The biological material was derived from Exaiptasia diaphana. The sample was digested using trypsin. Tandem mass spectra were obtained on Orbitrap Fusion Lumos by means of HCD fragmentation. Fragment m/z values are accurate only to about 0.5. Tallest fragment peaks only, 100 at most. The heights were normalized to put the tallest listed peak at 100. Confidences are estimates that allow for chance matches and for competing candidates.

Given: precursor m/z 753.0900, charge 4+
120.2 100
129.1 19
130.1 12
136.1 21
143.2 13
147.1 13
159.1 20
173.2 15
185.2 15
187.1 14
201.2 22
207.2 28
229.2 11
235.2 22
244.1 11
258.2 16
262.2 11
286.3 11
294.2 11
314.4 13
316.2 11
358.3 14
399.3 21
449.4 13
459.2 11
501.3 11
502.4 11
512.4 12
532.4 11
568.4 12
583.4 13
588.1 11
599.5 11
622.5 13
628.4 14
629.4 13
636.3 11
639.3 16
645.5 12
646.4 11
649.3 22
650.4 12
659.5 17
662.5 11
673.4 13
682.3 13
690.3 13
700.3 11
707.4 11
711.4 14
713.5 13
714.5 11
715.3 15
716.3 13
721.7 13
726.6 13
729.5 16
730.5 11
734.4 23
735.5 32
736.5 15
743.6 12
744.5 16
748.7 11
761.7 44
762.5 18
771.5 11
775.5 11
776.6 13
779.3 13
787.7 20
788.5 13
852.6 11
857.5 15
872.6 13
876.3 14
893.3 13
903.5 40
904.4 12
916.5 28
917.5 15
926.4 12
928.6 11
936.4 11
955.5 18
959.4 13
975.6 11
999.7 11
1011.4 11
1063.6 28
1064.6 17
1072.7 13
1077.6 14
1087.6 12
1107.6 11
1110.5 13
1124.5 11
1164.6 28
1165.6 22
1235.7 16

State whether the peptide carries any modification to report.
Yes, the following: carbamidomethylation on C5.

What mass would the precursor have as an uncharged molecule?
Applying (m/z − 1.00728) × 4 yields 3008.331 Da.

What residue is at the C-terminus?
K = lysine.

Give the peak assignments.
147.1: y_1+
262.2: y_2+
399.3: y_3+
512.4: y_4+
659.5: y_5+
916.5: y_7+
1063.6: y_8+
1164.6: y_9+
1235.7: y_10+
235.2: b_2+
729.5: b_13++
852.6: b_15++
129.1: y_1-H2O+
761.7: y_20-H2O+++
316.2: b_3-H2O+
926.4: b_8-H2O+
207.2: a_2+
120.2: imm. F
917.5: y_7+ isotope
1064.6: y_8+ isotope
1165.6: y_9+ isotope

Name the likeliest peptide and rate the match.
{"FSVDC(+57.02)THPVEDGIMDAATFEQFLHDK": "99%"}

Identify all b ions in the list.
b2, b13 and b15.

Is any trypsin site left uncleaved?
No missed sites.

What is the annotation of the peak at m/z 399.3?
That's y_3+ at m/z 399.3, in other words the last 3 residues (HDK), charge 1+.

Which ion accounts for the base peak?
m/z 120.2 is assigned as imm. F, that is, the immonium ion of phenylalanine.